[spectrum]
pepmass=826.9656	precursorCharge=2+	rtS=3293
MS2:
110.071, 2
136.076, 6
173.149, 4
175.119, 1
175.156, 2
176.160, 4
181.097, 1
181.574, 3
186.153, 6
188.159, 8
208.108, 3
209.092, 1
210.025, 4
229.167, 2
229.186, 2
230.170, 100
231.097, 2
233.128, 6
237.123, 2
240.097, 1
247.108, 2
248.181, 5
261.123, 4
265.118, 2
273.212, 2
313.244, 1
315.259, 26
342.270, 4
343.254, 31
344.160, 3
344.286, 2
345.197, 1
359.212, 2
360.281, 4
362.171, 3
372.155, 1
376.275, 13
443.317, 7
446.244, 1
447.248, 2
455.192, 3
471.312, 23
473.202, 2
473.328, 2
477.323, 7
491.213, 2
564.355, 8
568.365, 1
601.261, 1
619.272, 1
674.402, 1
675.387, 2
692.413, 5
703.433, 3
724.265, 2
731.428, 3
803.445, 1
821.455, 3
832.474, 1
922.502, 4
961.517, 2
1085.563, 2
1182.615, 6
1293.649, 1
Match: [TMT6plex]-IQPYTEQSTK[TMT6plex] (0.99)
Modifications: a TMT 6/10/11-plex tag on the N-terminus and a TMT 6/10/11-plex tag on K10
Formula: C68[13C]8H123N15[15N]2O23
Matched intensity: 78%
Backbone bonds with an ion: 9 of 9
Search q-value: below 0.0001
Observed mass: 1651.917 Da
Order not fixed by the main ion series: none
Matched peaks: 136.076: immonium Y, 230.170: whole tag, 231.097: internal-TE, 233.128: internal-PY-CO, 237.123: internal-YT-CO, 247.108: internal-YT-H2O, 261.123: internal-PY, 265.118: internal-YT, 315.259: a1, 343.254: b1, 344.160: internal-PYT-H2O, 362.171: internal-PYT, 376.275: y1, 443.317: a2, 471.312: b2, 477.323: y2, 491.213: internal-PYTE, 564.355: y3, 568.365: b3, 619.272: internal-PYTEQ, 674.402: y4-H2O, 675.387: y4-NH3, 692.413: y4, 703.433: a4, 731.428: b4, 803.445: y5-H2O, 821.455: y5, 832.474: b5, 922.502: y6, 961.517: b6, 1085.563: y7, 1182.615: y8, 1293.649: y9-NH3

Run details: The sample is from Mus musculus. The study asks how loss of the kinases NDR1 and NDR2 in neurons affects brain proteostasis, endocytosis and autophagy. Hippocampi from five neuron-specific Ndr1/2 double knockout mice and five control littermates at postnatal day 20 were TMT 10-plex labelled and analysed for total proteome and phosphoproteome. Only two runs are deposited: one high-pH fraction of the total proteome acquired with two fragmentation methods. Cleaved with trypsin. Setup: Orbitrap Eclipse, HCD.